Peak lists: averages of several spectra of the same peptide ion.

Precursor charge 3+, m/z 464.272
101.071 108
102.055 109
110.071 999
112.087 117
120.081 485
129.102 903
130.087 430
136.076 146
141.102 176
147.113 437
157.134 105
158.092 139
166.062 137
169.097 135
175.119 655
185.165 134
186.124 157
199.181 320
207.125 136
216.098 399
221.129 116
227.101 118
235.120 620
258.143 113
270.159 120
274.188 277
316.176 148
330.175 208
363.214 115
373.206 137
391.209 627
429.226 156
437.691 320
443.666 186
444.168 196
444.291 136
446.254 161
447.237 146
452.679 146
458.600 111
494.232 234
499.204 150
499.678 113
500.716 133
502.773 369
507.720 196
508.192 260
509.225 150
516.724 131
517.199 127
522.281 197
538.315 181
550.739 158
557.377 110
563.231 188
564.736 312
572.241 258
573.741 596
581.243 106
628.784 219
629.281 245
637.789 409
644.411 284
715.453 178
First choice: RRPEHASLGVLR
Reliability: confident
Chemical formula: C59H103N23O16
Share of listed intensity explained: 25%
Bonds covered: 7 of 11
Protein's organism: Escherichia coli
Residues the ladder does not order: R1-E4, V10-L11
Fragment assignments: 102.055 [Imm-E] | 110.071 [Imm-H] | 112.087 [Imm-R-NH3] | 158.092 [y1-NH3] | 175.119 [y1] | 258.143 [internal-SLG] | 270.159 [b4++] | 330.175 [b5-NH3++] | 444.291 [y4] | 458.600 [p-NH3+++] | 502.773 [b9++] | 522.281 [b4-NH3] | 557.377 [y5] | 644.411 [y6] | 715.453 [y7]

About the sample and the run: Sampled organism(s): Escherichia coli. For these spectra the fragmentation method was HCD.